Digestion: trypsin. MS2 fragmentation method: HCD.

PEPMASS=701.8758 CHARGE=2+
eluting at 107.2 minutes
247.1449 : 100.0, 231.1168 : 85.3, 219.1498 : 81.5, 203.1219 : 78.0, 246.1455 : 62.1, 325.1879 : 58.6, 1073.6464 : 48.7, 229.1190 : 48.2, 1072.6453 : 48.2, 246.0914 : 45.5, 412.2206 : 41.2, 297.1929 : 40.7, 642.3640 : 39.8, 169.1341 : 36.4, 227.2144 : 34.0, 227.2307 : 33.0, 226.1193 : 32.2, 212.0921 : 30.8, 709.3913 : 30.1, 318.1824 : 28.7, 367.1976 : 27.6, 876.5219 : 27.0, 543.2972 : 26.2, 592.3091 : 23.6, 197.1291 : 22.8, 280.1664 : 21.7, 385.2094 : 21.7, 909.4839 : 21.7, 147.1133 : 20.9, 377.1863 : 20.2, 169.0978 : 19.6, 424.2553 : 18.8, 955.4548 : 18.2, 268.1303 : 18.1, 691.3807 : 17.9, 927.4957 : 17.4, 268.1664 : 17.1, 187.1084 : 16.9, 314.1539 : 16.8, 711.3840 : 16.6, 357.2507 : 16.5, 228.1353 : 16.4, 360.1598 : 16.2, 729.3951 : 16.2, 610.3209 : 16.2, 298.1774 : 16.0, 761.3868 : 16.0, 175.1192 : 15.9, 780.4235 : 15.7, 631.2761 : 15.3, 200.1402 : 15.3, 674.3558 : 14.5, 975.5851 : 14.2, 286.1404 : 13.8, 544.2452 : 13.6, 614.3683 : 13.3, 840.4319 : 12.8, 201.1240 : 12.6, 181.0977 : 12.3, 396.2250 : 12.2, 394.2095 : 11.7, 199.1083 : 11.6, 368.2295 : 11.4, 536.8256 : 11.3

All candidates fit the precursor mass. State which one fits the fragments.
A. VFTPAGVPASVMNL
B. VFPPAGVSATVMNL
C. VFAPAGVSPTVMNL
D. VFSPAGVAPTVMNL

VFAPAGVSPTVMNL, option C.

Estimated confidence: 0.99
Labelled peaks: 246.1455 y2, 377.1863 y3, 674.3558 y6, 761.3868 y7, 247.1449 b2, 318.1824 b3, 543.2972 b6, 642.3640 b7, 729.3951 b8, 927.4957 b10, 228.1353 y2-H2O, 229.1190 y2-NH3, 360.1598 y3-NH3, 711.3840 b8-H2O, 909.4839 b10-H2O, 219.1498 a2, 614.3683 a7, 226.1193 internal-PAG, 268.1303 internal-SPT-H2O, 280.1664 internal-PTV-H2O, 286.1404 internal-SPT, 298.1774 internal-PTV, 325.1879 internal-PAGV, 385.2094 internal-VSPT, 412.2206 internal-PAGVS